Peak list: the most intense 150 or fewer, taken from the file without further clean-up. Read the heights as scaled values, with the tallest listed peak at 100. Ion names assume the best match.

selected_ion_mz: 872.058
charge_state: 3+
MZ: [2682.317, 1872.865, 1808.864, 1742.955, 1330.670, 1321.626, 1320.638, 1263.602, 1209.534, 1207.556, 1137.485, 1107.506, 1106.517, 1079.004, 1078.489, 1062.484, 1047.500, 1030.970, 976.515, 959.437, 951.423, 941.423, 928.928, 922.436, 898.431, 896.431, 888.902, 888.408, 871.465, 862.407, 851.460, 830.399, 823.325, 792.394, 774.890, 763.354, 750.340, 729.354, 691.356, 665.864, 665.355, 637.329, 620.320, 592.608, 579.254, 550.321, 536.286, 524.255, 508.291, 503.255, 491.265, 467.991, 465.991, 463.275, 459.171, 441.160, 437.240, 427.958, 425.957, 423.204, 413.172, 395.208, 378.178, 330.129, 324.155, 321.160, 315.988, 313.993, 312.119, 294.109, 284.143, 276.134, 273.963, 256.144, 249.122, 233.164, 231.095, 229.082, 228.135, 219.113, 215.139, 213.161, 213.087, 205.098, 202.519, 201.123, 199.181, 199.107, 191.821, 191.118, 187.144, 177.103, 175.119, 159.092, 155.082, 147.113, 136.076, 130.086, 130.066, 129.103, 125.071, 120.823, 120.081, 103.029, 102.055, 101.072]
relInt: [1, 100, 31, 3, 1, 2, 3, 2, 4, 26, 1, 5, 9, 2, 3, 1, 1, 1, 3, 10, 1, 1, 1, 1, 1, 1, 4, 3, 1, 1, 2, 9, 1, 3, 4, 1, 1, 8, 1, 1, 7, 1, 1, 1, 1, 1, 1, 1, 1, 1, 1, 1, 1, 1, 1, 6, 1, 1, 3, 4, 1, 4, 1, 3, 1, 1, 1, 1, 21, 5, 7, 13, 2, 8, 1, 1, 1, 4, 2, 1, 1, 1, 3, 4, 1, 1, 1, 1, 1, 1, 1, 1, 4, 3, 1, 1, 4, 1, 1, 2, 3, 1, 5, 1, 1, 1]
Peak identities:
| m/z | ion |
|---|---|
| 175.119 | y1 |
| 579.254 | y4 |
| 823.325 | y6 |
| 951.423 | y7 |
| 1137.485 | y9 |
| 888.408 | y15++ |
| 1872.865 | y16 |
| 229.082 | b2 |
| 330.129 | b3 |
| 459.171 | b4 |
| 896.431 | b16++ |
| 1808.864 | y16-CH4SO |
| 312.119 | b3-H2O |
| 441.160 | b4-H2O |
| 213.087 | TE-H2O internal |
| 231.095 | TE internal |
| 324.155 | PPE internal |
| 437.240 | PPEL internal |
| 550.321 | PPELL internal |
| 665.355 | PPELLD internal |
| 101.072 | Imm-Q |
| 102.055 | Imm-E |
| 159.092 | Imm-W |
| 888.902 | y15++ M+1 |
First choice: (+27.99)-EATEPWPPELLDAADKEDQM(+15.99)ER - unlikely, 30% or EAT(+27.99)EPWPPELLDAADKEDQM(+15.99)ER - unlikely, 10%
Same sequence; the site is what is uncertain.

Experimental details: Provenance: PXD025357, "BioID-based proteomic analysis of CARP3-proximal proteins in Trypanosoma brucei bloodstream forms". Species sampled: Trypanosoma brucei. Sample details: material: cells; time: bloodstream form. Digestion: trypsin. Data were collected on Q Exactive. Fragment peaks have been charge-reduced to 1+ wherever their charge could be determined.